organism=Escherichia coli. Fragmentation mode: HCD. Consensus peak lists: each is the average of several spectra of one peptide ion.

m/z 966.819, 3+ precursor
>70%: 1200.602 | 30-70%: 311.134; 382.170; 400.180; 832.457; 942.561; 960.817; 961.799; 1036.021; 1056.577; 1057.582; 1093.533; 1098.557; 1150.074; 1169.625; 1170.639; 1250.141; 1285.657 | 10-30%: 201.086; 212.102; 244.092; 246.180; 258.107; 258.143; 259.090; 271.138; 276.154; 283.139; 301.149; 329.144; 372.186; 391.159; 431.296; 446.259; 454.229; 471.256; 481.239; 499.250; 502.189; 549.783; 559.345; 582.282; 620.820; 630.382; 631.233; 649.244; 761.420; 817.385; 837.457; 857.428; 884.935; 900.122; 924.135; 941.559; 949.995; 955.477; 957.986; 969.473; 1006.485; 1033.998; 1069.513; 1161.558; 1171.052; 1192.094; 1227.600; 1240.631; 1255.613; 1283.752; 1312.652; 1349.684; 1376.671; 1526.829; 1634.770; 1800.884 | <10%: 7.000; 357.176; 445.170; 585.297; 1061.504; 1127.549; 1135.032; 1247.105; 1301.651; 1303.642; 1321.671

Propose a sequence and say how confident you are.
EAGAAVTLDGDRAFGQVAAHEAMALGIEK (confidence 0.99)

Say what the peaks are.
- 276.15: y2
- 446.26: y4
- 559.35: y5
- 630.38: y6
- 761.42: y7
- 832.46: y8
- 1098.56: y10
- 549.78: y10++
- 585.30: y11++
- 1240.63: y12
- 620.82: y12++
- 950.00: y18++
- 1036.02: y20++
- 1093.53: y21++
- 1150.07: y22++
- 1200.60: y23++
- 1250.14: y24++
- 1285.66: y25++
- 1349.68: y27++
- 900.12: y27+++
- 201.09: b2
- 258.11: b3
- 329.14: b4
- 400.18: b5
- 499.25: b6
- 1227.60: b13
- 1800.88: b19
- 969.47: b20++
- 1034.00: b21++
- 1069.51: b22++
- 1135.03: b23++
- 1255.61: b26++
- 1376.67: b28++
- 258.14: y2-H2O
- 1192.09: y23-NH3++
- 1312.65: y26-NH3++
- 311.13: b4-H2O
- 382.17: b5-H2O
- 582.28: b7-H2O
- 1303.64: b27-NH3++
- 301.15: a4
- 372.19: a5
- 471.26: a6
- 960.82: p-H2O+++
- 271.14: AGAA internal